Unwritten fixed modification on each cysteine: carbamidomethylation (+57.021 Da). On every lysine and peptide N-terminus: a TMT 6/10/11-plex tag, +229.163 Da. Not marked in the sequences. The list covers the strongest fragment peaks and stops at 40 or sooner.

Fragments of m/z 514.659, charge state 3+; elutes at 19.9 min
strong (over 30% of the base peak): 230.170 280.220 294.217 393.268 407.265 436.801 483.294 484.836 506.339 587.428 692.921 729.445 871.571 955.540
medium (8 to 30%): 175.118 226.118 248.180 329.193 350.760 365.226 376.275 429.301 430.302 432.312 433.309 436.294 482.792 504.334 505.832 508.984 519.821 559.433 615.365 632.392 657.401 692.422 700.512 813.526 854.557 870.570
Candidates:
#1 KPEPQQK - high, 99%
Chemical formula: C61[13C]12H123N14[15N]3O18; Calculated mass: 1540.9546 Da; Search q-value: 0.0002; Taxon: Mus musculus; Measured neutral mass: 1540.955 Da; Residues whose order the peaks leave open: P2-E3
Assigned peaks: 230.170 whole tag; 729.445 y4; 407.265 b3 2+; 587.428 b1; 955.540 y6; 294.217 b1 2+; 376.275 y1; 504.334 y2; 365.226 y4 2+; 559.433 a1; 519.821 b5 2+; 508.984 precursor-NH3 3+; 813.526 b3; 632.392 y3; 615.365 y3-NH3

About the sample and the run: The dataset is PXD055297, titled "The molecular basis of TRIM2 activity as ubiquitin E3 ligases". The study covers Homo sapiens and Mus musculus. Sample conditions: method: TMT isobaric labelling, high pH reversed-phase fractionation, nanoLC-MS/MS DDA; fraction: fraction 3. Digestion: trypsin. Ion dissociation was performed by HCD.